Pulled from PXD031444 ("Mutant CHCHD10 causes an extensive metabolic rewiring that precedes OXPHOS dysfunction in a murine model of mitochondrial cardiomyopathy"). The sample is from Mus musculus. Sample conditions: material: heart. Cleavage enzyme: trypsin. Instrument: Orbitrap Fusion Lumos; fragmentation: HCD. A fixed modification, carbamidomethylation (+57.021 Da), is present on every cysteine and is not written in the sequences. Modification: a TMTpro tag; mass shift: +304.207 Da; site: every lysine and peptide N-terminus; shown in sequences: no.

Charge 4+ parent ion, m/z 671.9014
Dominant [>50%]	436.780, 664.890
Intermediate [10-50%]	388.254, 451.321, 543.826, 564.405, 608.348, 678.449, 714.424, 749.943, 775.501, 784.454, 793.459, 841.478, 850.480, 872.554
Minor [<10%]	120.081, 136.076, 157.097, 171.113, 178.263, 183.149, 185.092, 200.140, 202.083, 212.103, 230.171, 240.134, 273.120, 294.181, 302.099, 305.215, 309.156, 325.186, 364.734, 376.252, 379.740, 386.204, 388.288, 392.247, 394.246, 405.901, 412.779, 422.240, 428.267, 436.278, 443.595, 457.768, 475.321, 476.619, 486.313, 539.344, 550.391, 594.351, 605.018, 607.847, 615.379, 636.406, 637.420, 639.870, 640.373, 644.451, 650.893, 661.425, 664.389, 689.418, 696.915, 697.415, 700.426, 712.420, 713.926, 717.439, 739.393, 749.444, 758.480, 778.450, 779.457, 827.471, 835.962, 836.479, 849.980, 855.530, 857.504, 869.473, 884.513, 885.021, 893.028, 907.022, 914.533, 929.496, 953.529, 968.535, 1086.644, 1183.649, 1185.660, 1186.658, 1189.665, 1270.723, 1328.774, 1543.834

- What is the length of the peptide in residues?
  16 residues in total.

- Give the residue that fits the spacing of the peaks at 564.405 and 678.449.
  The match is asparagine (N): gap 114.044, residue mass 114.043.

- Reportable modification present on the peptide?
  No, none to report.

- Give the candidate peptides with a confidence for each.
  SKFDELVASNLPPNLK (prob. 99%)

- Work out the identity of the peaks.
  y5++ 436.780 | b6++ 664.890 | b5++ 608.348 | b7++ 714.424 | y4 775.501 | y5 872.554 | b10++ 850.480 | y1 451.321 | b8++ 749.943 | b9-H2O++ 784.454 | b4++ 543.826 | y4++ 388.254 | b10-H2O++ 841.478 | b9++ 793.459 | y3 678.449 | y2 564.405 | b11++ 907.022 | int PN 212.103 | tag ion 305.215 | int PPN 309.156 | y4-NH3++ 379.740 | int SN 202.083 | b3++ 486.313 | y5-NH3++ 428.267 | int NLPP 422.240 | y4-NH3 758.480 | b2++ 412.779 | immonium F 120.081 | y5-NH3 855.530 | y3-NH3 661.425 | int VA 171.113 | b6 1328.774 | int NLP 325.186 | int ASN 273.120 | b4 1086.644 | b1 392.247 | int ASNL 386.204

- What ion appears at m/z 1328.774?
  m/z 1328.774 = b6; the first 6 residues (SKFDEL), charge 1+.